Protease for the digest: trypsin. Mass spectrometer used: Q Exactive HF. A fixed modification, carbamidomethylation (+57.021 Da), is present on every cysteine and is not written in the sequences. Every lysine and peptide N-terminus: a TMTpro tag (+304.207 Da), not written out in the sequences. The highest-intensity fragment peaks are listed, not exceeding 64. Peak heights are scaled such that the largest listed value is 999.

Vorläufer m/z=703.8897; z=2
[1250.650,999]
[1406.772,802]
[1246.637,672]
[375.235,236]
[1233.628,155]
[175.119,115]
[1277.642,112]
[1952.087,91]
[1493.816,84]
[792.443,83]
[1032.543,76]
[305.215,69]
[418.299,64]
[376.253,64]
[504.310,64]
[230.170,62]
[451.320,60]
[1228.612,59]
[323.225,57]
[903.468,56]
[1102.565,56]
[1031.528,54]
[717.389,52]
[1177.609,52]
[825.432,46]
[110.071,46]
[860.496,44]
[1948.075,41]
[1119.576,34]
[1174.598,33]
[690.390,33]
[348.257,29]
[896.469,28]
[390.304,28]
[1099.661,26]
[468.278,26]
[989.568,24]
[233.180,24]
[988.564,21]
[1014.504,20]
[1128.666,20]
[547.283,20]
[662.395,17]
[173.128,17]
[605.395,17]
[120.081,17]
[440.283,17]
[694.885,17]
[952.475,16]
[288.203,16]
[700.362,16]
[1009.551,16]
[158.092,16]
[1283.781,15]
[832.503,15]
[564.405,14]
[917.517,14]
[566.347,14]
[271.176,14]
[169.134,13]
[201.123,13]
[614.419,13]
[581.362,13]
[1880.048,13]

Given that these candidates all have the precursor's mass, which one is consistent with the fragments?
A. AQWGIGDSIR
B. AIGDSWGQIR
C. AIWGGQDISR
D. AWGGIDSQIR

AQWGIGDSIR, candidate A. Matched b and y ion counts: 14 for A, 5 for B, 6 for C and 5 for D.

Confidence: 0.99
Assigned peaks: y1-NH3 = 158.092, y1 = 175.119, y2-NH3 = 271.176, y2 = 288.203, tag ion = 305.215, a1 = 348.257, y3 = 375.235, b1 = 376.253, b2 = 504.310, y5 = 547.283, a3 = 662.395, b3 = 690.390, parent-H2O 2+ = 694.885, y7-NH3 = 700.362, y7 = 717.389, a5 = 832.503, b5 = 860.496, y8 = 903.468, b6 = 917.517, y9-NH3 = 1014.504, y9 = 1031.528, b7 = 1032.543, b8 = 1119.576, parent = 1406.772